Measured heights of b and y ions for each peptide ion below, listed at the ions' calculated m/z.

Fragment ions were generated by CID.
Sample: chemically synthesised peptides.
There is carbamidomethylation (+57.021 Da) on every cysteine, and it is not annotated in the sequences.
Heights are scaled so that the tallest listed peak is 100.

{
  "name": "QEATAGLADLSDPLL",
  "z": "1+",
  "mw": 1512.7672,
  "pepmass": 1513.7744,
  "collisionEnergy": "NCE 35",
  "mz_array": [457.266, 501.230, 544.298, 558.252, 657.382, 671.336, 742.373, 772.409, 843.446, 857.400, 956.530, 970.484, 1013.551, 1057.516, 1084.589, 1172.543, 1185.636, 1256.673, 1269.596, 1382.680, 1385.716],
  "intensity_array": [1, 1, 1, 1, 2, 5, 5, 6, 7, 12, 3, 17, 19, 10, 13, 100, 7, 12, 4, 24, 3],
  "label": ["y4", "b5", "y5", "b6", "y6", "b7", "b8", "y7", "y8", "b9", "y9", "b10", "y10", "b11", "y11", "b12", "y12", "y13", "b13", "b14", "y14"]
}

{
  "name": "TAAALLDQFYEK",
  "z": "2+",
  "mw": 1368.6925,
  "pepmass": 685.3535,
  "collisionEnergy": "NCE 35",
  "mz_array": [244.129, 276.155, 315.166, 428.250, 439.219, 528.274, 541.334, 563.793, 586.287, 599.311, 634.830, 656.361, 714.346, 784.420, 829.373, 931.488, 942.457, 1055.541, 1094.552, 1126.578, 1197.615, 1223.594, 1268.652],
  "intensity_array": [9, 15, 12, 28, 47, 2, 37, 4, 27, 27, 3, 21, 18, 14, 100, 40, 96, 43, 40, 19, 16, 25, 1],
  "label": ["b3", "y2", "b4", "b5", "y3", "y8++", "b6", "y9++", "y4", "y10++", "y11++", "b7", "y5", "b8", "y6", "b9", "y7", "y8", "b10", "y9", "y10", "b11", "y11"]
}

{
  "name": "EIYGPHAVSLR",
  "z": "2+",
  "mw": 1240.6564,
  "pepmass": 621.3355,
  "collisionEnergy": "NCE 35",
  "mz_array": [175.119, 243.134, 273.174, 288.203, 341.703, 349.169, 375.235, 384.687, 390.230, 406.197, 418.741, 434.222, 463.219, 474.303, 477.738, 500.272, 534.280, 545.341, 556.814, 682.399, 697.330, 768.367, 779.452, 836.474, 867.436, 954.468, 999.537, 1067.552, 1112.621],
  "intensity_array": [1, 3, 1, 1, 8, 1, 15, 1, 13, 1, 20, 1, 2, 16, 1, 100, 2, 24, 13, 7, 4, 5, 30, 34, 8, 1, 22, 4, 1],
  "label": ["y1", "b2", "y5++", "y2", "y6++", "b6++", "y3", "b7++", "y7++", "b3", "y8++", "b8++", "b4", "y4", "b9++", "y9++", "b10++", "y5", "y10++", "y6", "b6", "b7", "y7", "y8", "b8", "b9", "y9", "b10", "y10"]
}

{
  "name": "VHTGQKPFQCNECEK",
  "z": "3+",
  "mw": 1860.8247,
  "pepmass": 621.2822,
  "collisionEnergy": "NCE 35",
  "mz_array": [237.135, 262.135, 276.155, 283.118, 338.182, 395.204, 420.155, 436.186, 448.243, 484.184, 512.272, 523.262, 557.718, 565.229, 592.287, 606.245, 651.357, 679.272, 734.321, 748.410, 839.302, 858.367, 881.885, 895.478, 967.361, 1023.537, 1211.482],
  "intensity_array": [100, 3, 19, 1, 16, 3, 16, 13, 1, 9, 3, 5, 1, 4, 10, 15, 1, 2, 6, 1, 27, 5, 7, 3, 8, 2, 14],
  "label": ["b2", "b5++", "y2", "y4++", "b3", "b4", "y6++", "y3", "b8++", "y7++", "b9++", "b5", "y8++", "y4", "b10++", "y9++", "b6", "y5", "y11++", "b7", "y6", "b14++", "y14++", "b8", "y7", "b9", "y9"]
}

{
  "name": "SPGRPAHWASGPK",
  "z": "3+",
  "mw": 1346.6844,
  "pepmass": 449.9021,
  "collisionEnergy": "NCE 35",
  "mz_array": [147.113, 151.097, 185.092, 199.611, 230.132, 242.114, 244.166, 248.137, 283.656, 301.187, 323.171, 352.185, 388.219, 391.701, 398.215, 427.219, 445.225, 459.256, 475.746, 480.744, 495.267, 524.260, 552.770, 553.796, 566.305, 582.307, 601.297, 630.833, 645.336, 703.363, 782.394, 853.432, 889.443, 950.484, 960.480, 1104.533, 1106.585],
  "intensity_array": [4, 1, 5, 2, 1, 1, 3, 1, 2, 3, 5, 47, 14, 18, 5, 10, 1, 25, 3, 10, 2, 10, 19, 14, 13, 100, 7, 29, 53, 10, 2, 1, 1, 1, 1, 1, 1],
  "label": ["y1", "y3++", "b2", "b4++", "y5++", "b3", "y2", "b5++", "b6++", "y3", "y6++", "b7++", "y4", "y7++", "b4", "y8++", "b8++", "y5", "y9++", "b9++", "b5", "b10++", "b11++", "y10++", "b6", "y11++", "b12++", "y12++", "y6", "b7", "y7", "y8", "b8", "y9", "b9", "b11", "y10"]
}

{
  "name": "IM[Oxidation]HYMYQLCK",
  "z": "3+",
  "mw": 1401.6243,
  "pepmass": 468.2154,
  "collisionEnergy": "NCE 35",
  "mz_array": [147.113, 210.617, 261.127, 274.647, 281.128, 307.143, 346.648, 356.178, 398.186, 420.228, 421.699, 428.180, 492.209, 503.230, 548.286, 561.249, 571.760, 628.767, 645.277, 692.289, 711.349, 842.390, 855.353, 983.411, 1005.453, 1096.495, 1142.512],
  "intensity_array": [4, 1, 2, 7, 3, 15, 23, 37, 19, 97, 18, 26, 23, 14, 92, 19, 23, 6, 78, 52, 100, 4, 12, 4, 2, 1, 1],
  "label": ["y1", "y3++", "b2", "y4++", "b4++", "y2", "b5++", "y5++", "b3", "y3", "y6++", "b6++", "b7++", "y7++", "y4", "b4", "y8++", "b9++", "y9++", "b5", "y5", "y6", "b6", "b7", "y7", "b8", "y8"]
}

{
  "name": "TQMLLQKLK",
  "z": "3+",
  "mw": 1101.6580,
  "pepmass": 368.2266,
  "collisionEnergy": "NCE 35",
  "mz_array": [130.602, 194.650, 230.114, 258.679, 260.197, 361.154, 388.292, 422.241, 474.238, 478.784, 501.312, 516.350, 587.322, 629.434, 715.381, 742.519, 843.476, 873.559],
  "intensity_array": [6, 2, 100, 5, 11, 2, 20, 2, 28, 2, 72, 45, 6, 36, 2, 8, 1, 1],
  "label": ["y2++", "y3++", "b2", "y4++", "y2", "b3", "y3", "b7++", "b4", "b8++", "y8++", "y4", "b5", "y5", "b6", "y6", "b7", "y7"]
}

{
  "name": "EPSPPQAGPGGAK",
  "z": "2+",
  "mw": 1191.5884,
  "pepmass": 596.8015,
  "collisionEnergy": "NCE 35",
  "mz_array": [218.150, 227.103, 275.171, 279.156, 314.135, 332.193, 343.185, 391.711, 411.187, 429.246, 440.238, 483.754, 486.267, 508.240, 532.280, 557.304, 636.299, 685.363, 707.336, 764.357, 782.416, 861.410, 879.468, 918.432, 966.500, 975.453, 1046.490],
  "intensity_array": [6, 1, 2, 1, 1, 1, 1, 4, 4, 17, 100, 42, 60, 2, 3, 46, 1, 3, 3, 1, 13, 1, 6, 1, 3, 1, 1],
  "label": ["y2", "b2", "y3", "y7++", "b3", "y4", "y8++", "y9++", "b4", "y5", "y10++", "y11++", "y6", "b5", "y12++", "y7", "b6", "y8", "b7", "b8", "y9", "b9", "y10", "b10", "y11", "b11", "b12"]
}

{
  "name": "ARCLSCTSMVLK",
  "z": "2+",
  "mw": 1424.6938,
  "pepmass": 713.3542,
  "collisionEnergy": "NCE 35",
  "mz_array": [228.146, 260.197, 339.696, 359.265, 388.176, 425.189, 463.228, 468.705, 490.306, 501.260, 534.225, 577.338, 583.759, 588.292, 599.785, 640.301, 678.385, 748.323, 838.416, 849.371, 925.448, 936.403, 1038.532, 1067.443, 1166.511, 1198.563, 1279.596],
  "intensity_array": [3, 24, 4, 12, 5, 3, 3, 19, 12, 8, 11, 15, 17, 16, 6, 19, 18, 8, 10, 11, 14, 25, 8, 49, 100, 11, 53],
  "label": ["b2", "y2", "y6++", "y3", "b3", "b7++", "y8++", "b8++", "y4", "b4", "b9++", "y5", "b10++", "b5", "y10++", "b11++", "y6", "b6", "y7", "b7", "y8", "b8", "y9", "b9", "b10", "y10", "b11"]
}

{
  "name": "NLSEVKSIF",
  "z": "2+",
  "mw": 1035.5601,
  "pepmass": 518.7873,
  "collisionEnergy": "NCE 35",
  "mz_array": [166.086, 228.134, 279.170, 297.186, 315.166, 336.190, 361.708, 366.202, 379.706, 405.224, 436.248, 444.209, 461.766, 494.297, 543.277, 593.366, 671.372, 722.408, 758.404, 809.440, 871.488, 922.524],
  "intensity_array": [17, 33, 2, 2, 5, 1, 1, 1, 1, 1, 10, 5, 3, 10, 6, 14, 2, 15, 5, 100, 48, 1],
  "label": ["y1", "b2", "y2", "y5++", "b3", "b6++", "y6++", "y3", "b7++", "y7++", "b8++", "b4", "y8++", "y4", "b5", "y5", "b6", "y6", "b7", "y7", "b8", "y8"]
}

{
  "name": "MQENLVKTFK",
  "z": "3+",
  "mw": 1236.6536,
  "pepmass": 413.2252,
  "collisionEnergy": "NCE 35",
  "mz_array": [147.113, 198.118, 260.106, 262.166, 294.181, 311.700, 368.242, 389.149, 395.229, 422.223, 425.263, 472.747, 489.785, 503.192, 523.324, 546.281, 553.814, 616.276, 622.392, 715.344, 735.476, 843.439, 849.519, 944.487, 978.562],
  "intensity_array": [3, 1, 18, 3, 2, 3, 3, 3, 14, 1, 9, 3, 88, 4, 17, 74, 100, 9, 7, 1, 2, 1, 1, 1, 1],
  "label": ["y1", "y3++", "b2", "y4++", "y2", "y5++", "y6++", "b3", "y3", "b7++", "y7++", "b8++", "y8++", "b4", "y4", "b9++", "y9++", "b5", "y5", "b6", "y6", "b7", "y7", "b8", "y8"]
}

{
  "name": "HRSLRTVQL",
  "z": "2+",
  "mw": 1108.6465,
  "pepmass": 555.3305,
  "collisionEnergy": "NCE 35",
  "mz_array": [247.645, 260.160, 294.167, 308.692, 325.696, 359.229, 365.235, 376.220, 381.199, 408.751, 425.754, 460.277, 486.801, 489.783, 494.283, 616.378, 650.385, 729.462, 751.432, 816.494, 850.501, 972.595, 978.559],
  "intensity_array": [2, 13, 36, 1, 16, 12, 4, 7, 5, 4, 49, 16, 23, 68, 11, 8, 6, 14, 1, 100, 5, 1, 1],
  "label": ["b4++", "y2", "b2", "y5++", "b5++", "y3", "y6++", "b6++", "b3", "y7++", "b7++", "y4", "y8++", "b8++", "b4", "y5", "b5", "y6", "b6", "y7", "b7", "y8", "b8"]
}

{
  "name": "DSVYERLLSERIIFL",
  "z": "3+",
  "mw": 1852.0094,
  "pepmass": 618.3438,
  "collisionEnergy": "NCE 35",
  "mz_array": [203.066, 279.170, 302.135, 331.223, 392.254, 432.217, 439.261, 465.198, 495.803, 505.338, 532.275, 552.345, 594.241, 596.796, 630.395, 674.846, 694.917, 731.388, 750.342, 776.448, 787.930, 790.482, 825.983, 861.465, 863.426, 869.499, 877.514, 976.510, 990.598, 1063.542, 1103.682, 1192.584, 1259.783],
  "intensity_array": [1, 14, 1, 1, 2, 1, 1, 1, 7, 8, 2, 29, 2, 8, 1, 2, 2, 9, 1, 5, 100, 2, 3, 37, 2, 1, 4, 2, 3, 1, 2, 1, 1],
  "label": ["b2", "y2", "b3", "y5++", "y3", "b7++", "y7++", "b4", "y8++", "y4", "b9++", "y9++", "b5", "b10++", "y10++", "b11++", "y11++", "b12++", "b6", "y12++", "b13++", "y6", "y13++", "b14++", "b7", "y14++", "y7", "b8", "y8", "b9", "y9", "b10", "y10"]
}

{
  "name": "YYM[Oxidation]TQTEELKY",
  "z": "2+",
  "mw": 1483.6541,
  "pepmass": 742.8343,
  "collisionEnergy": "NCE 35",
  "mz_array": [310.176, 327.134, 341.176, 423.260, 474.169, 506.253, 552.303, 575.217, 579.771, 652.297, 661.303, 681.345, 703.276, 782.393, 804.323, 910.452, 933.366, 1011.499, 1062.408, 1158.535, 1175.493, 1303.588, 1321.598],
  "intensity_array": [52, 13, 1, 25, 28, 1, 22, 9, 11, 26, 18, 23, 30, 51, 11, 18, 14, 69, 26, 88, 100, 4, 3],
  "label": ["y2", "b2", "y5++", "y3", "b3", "y8++", "y4", "b4", "y9++", "b10++", "y10++", "y5", "b5", "y6", "b6", "y7", "b7", "y8", "b8", "y9", "b9", "b10", "y10"]
}